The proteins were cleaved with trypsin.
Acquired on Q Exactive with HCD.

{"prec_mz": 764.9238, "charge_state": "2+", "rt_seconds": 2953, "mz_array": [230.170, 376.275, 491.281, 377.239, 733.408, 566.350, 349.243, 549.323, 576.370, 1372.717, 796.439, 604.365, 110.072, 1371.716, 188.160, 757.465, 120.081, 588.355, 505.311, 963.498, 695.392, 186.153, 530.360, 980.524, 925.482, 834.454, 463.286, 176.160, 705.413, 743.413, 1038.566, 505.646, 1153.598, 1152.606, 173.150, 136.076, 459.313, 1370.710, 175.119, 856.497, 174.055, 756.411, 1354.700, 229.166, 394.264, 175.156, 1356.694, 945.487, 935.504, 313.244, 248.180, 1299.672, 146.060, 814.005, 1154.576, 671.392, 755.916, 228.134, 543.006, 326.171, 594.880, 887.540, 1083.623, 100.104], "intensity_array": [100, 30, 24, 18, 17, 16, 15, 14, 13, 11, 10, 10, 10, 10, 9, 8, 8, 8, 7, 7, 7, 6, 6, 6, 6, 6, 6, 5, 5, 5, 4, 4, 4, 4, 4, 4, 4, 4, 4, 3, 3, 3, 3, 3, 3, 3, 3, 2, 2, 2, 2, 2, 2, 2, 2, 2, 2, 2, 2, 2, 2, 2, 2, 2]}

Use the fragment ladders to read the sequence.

The precursor is at m/z 764.9238, its charge is 2+, and its neutral mass is 1527.833 Da.

Start at 19.018 (water plus a proton) and follow the y series from the C-terminus:
y1 376.275: +357.257 = K(+229.16)
y2 566.350: +190.075 = W(+3.99)
y3 695.392: +129.042 = E
y4 796.439: +101.047 = T
y5 925.482: +129.043 = E
y6 1038.566: +113.084 = L/I
y7 1152.606: +114.040 = N
The last y ion falls 376.23 short of MH+, which corresponds to F with the terminal +229.16

b-ion ladder, read starting at the N-terminus, from a single proton (1.007):
b1 377.239: +376.232 = F with the terminal +229.16
b2 491.281: +114.042 = N
b3 604.365: +113.084 = L/I
b4 733.408: +129.043 = E
b5 834.454: +101.046 = T
b6 963.498: +129.044 = E
Subtract the last b ion from the whole peptide (MH+, less water): 547.33 = residues left unassigned

matched_peptide = [+229.1629]-FNLETEW[+3.9949]K[+229.1629]; calculated_mass = 1527.834 Da. Caveat: nothing in these steps tells L from I.

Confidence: 90%
Ions assigned:
376.275  y1
566.350  y2
695.392  y3
796.439  y4
925.482  y5
1038.566  y6
1152.606  y7
377.239  b1
491.281  b2
604.365  b3
733.408  b4
834.454  b5
963.498  b6
549.323  y2-NH3
945.487  b6-H2O
349.243  a1
463.286  a2
576.370  a3
705.413  a4
935.504  a6
755.916  precursor-H2O^2
756.411  precursor-NH3^2
228.134  NL internal
120.081  immonium F
230.170  intact tag